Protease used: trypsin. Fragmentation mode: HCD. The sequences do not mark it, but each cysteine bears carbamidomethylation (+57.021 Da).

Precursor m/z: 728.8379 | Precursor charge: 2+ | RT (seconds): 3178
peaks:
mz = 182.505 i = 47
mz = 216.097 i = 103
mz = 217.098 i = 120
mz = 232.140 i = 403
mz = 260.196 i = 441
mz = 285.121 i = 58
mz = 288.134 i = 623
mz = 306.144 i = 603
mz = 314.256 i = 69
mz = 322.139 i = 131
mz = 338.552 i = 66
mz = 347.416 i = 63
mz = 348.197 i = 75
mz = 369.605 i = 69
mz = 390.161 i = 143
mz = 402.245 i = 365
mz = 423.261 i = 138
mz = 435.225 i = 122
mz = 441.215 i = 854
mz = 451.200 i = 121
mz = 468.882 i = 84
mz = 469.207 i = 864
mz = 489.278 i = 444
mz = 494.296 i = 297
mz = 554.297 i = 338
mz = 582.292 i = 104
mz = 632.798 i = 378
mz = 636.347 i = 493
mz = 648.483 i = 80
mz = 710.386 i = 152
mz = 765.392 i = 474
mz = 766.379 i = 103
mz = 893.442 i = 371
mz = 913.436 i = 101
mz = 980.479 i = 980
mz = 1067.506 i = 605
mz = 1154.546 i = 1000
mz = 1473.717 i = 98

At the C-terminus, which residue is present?
The residue is arginine (R).

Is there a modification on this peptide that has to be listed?
Yes, record deamidation on Q8.

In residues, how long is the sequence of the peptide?
Its length is 14 residues.

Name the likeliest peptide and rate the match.
- SSQSSSQQ[Deamidated]FSGIGR (good)

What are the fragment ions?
{"y2 +GR": 232.140, "y4 +GI": 402.245, "y5 +S": 489.278, "y6 +F": 636.347, "y7 +Q[Deamidated]": 765.392, "y8 +Q": 893.442, "y9 +S": 980.479, "y10 +S": 1067.506, "y11 +S": 1154.546, "b4": 390.161, "y12-18(2+)": 632.798, "b3-18": 285.121, "SQ internal": 216.097}

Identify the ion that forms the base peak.
Assignment for m/z 1154.546: y11, i.e. the last 11 residues (SSSQQFSGIGR), charge 1+.